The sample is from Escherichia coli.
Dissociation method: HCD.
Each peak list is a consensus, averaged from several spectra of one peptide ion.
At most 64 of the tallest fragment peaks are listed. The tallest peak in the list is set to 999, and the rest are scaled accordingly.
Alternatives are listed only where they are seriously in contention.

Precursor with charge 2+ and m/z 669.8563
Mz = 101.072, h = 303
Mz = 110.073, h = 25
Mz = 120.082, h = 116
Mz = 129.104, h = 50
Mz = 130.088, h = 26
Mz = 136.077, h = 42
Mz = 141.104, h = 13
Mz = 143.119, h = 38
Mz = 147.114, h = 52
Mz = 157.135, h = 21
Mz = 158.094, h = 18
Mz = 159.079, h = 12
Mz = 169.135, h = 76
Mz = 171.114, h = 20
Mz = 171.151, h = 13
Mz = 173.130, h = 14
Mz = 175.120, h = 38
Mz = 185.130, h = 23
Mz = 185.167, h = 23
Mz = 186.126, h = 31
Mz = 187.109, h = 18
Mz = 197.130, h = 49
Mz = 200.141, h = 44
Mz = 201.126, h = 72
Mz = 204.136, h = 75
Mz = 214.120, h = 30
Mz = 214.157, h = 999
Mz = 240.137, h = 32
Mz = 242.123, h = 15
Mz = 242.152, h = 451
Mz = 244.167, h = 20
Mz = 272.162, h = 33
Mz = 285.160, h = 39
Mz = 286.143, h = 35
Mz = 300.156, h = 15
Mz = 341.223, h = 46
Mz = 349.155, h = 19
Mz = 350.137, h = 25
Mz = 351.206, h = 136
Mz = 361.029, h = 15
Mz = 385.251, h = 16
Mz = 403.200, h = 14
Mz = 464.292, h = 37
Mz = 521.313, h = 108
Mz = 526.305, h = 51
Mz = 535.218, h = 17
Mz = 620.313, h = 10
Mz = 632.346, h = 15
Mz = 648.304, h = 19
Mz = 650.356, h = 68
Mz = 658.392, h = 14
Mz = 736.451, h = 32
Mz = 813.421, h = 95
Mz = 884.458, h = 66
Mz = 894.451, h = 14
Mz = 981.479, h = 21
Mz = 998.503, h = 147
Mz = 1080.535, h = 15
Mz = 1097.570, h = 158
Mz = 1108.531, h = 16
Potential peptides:
  [Carbamidomethyl]-ALVNAYEGLFGK (confidence 99%)
Elemental formula: C62H95N15O18
Calculated mass: 1337.6980 Da
Intensity explained: 81%
Taxon: Escherichia coli
Order not fixed by the main ion series: A1-L2
Peak labels: {"a1": 101.072, "immonium F": 120.082, "y1-H2O": 129.104, "y1-NH3": 130.088, "immonium Y": 136.077, "GL-CO internal": 143.119, "y1": 147.114, "GL internal": 171.114, "y2-H2O": 186.126, "y2-NH3": 187.109, "y2": 204.136, "VN internal": 214.120, "a2": 214.157, "b2": 242.152, "VNA internal": 285.160, "EGL internal": 300.156, "b3": 341.223, "NAY internal": 349.155, "YEG internal": 350.137, "y3": 351.206, "y4": 464.292, "y5": 521.313, "b5": 526.305, "y6-H2O": 632.346, "y6": 650.356, "y7": 813.421, "y8": 884.458, "y9-NH3": 981.479, "y9": 998.503, "y10": 1097.570}